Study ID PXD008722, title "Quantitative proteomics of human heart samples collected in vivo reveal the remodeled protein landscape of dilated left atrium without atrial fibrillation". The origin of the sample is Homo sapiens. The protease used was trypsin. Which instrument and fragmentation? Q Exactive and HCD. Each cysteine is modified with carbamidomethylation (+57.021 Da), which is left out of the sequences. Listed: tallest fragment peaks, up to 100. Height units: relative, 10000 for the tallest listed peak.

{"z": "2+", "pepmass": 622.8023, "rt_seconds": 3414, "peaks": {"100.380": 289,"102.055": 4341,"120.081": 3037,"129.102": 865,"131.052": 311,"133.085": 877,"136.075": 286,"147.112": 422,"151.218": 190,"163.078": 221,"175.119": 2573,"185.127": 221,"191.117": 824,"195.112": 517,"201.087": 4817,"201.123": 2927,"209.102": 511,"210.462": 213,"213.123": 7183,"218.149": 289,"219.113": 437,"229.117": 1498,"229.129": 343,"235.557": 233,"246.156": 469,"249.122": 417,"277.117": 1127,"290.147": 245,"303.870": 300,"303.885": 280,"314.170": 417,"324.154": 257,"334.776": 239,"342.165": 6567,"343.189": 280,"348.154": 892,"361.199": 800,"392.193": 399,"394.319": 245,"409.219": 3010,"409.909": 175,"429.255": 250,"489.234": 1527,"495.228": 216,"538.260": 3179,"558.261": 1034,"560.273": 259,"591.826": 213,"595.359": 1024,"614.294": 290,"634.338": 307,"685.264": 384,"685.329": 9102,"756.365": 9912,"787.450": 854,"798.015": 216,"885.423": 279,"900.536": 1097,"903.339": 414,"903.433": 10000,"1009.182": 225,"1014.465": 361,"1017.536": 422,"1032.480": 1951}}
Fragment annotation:
| m/z | ion |
|---|---|
| 175.119 | y1 |
| 246.156 | y2 |
| 409.219 | y3 |
| 538.260 | y4 |
| 685.329 | y5 |
| 756.365 | y6 |
| 903.433 | y7 |
| 1032.480 | y8 |
| 213.123 | b2 |
| 342.165 | b3 |
| 489.234 | b4 |
| 560.273 | b5 |
| 229.129 | y2-NH3 |
| 392.193 | y3-NH3 |
| 885.423 | y7-H2O |
| 1014.465 | y8-H2O |
| 195.112 | b2-H2O |
| 324.154 | b3-H2O |
| 185.127 | a2 |
| 314.170 | a3 |
| 191.117 | int(FA-CO) |
| 201.087 | int(AE) |
| 219.113 | int(FA) |
| 249.122 | int(EF-CO) |
| 277.117 | int(EF) |
| 348.154 | int(AEF) |
| 102.055 | imm(E) |
| 120.081 | imm(F) |
| 136.075 | imm(Y) |
Likeliest peptide: [+27.9949]-IAEFAFEYAR (strong, 85%) / another sequence or form (very weak, 15%)
Precursor error: +2.2 ppm
Matched intensity: 80%
Cleavages seen: 8 of 9
Protein: Isocitrate dehydrogenase [NAD] subunit alpha, mitochondrial (IDH3A, P50213)
Location: 179-188
Protein's organism: Homo sapiens
Measured neutral mass: 1243.590 Da